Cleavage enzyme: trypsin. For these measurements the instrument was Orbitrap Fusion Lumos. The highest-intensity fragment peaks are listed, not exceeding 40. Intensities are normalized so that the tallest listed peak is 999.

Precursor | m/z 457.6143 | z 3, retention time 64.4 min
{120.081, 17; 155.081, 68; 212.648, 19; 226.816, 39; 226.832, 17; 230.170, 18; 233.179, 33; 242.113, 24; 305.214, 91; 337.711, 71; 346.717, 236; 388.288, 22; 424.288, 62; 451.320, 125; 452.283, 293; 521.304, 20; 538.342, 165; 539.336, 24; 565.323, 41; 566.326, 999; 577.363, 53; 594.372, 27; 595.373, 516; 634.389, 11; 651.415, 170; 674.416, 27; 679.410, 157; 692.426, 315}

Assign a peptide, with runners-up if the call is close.
* [+304.2071]-FNIPGSK[+304.2071] | confident, 99%

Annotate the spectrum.
b2	566.326
y3	595.373
y4	692.426
b1	452.283
y4++	346.717
a3	651.415
b3	679.410
y1	451.320
intact tag	305.214
y4-H2O++	337.711
internal PG	155.081
a1	424.288
y3-H2O	577.363
y4-H2O	674.416
internal PGS	242.113
imm F	120.081

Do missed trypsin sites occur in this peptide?
It has none.

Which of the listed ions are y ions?
y1, y3 and y4.

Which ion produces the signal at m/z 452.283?
Assignment for m/z 452.283: b1, i.e. the first residue (F), charge 1+.